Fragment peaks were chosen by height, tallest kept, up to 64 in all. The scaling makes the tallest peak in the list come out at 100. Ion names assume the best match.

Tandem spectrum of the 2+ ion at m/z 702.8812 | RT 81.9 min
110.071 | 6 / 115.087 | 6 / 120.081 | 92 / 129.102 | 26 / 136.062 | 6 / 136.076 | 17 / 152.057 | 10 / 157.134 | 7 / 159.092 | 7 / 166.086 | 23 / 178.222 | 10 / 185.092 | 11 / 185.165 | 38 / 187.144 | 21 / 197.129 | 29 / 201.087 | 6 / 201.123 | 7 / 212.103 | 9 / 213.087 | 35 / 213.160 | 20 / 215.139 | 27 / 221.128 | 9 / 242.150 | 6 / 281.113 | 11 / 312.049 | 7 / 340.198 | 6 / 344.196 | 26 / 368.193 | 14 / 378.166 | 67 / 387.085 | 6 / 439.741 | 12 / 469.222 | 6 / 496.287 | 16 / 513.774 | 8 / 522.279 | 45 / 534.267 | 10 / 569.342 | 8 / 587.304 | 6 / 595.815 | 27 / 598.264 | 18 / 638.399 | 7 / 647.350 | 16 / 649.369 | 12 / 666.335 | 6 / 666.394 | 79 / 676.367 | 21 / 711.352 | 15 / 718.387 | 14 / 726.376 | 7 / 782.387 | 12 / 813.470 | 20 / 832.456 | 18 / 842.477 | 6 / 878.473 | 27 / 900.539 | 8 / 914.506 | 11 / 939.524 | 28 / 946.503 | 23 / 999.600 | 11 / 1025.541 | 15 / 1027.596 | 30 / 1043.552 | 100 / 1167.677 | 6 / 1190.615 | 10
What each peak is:
166.086  y1 +F
281.113  y2 +D
378.166  y3 +P
676.367  y6 +KGL
832.456  y8 +GV
946.503  y9 +N
1043.552  y10 +P
522.279  y10 2+
1190.615  y11 +F
595.815  y11 2+
215.139  b2 +LT
914.506  b9
1027.596  b10 +L
1025.541  y10-H2O
587.304  y11-NH3 2+
197.129  b2-H2O
344.196  b3-H2O
187.144  a2
999.600  a10
185.092  internal-PD-CO
212.103  internal-PN
213.087  internal-PD
368.193  internal-PNGV
496.287  internal-PNGVK
120.081  Imm-F
Call: LTFPNGVKGLPDF
ID confidence: secure, 99%
Elemental formula: C67H101N15O18; Monoisotopic mass: 1403.7449 Da; Intensity explained: 57%; Bond coverage: 9 of 12; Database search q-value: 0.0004; Observed mass: 1403.748 Da; Residues whose order the peaks leave open: L1-T2, G6-V7, K8-G9

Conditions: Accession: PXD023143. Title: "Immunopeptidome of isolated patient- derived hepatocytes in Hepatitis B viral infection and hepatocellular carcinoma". The sample is from Homo sapiens. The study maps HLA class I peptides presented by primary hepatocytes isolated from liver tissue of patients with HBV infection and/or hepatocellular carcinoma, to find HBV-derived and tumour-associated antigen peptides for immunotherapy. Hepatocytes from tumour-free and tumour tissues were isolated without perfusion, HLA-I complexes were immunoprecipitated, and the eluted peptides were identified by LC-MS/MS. The analysis was done without digesting the sample with a protease. Acquisition details: instrument Orbitrap Fusion Lumos, fragmentation HCD.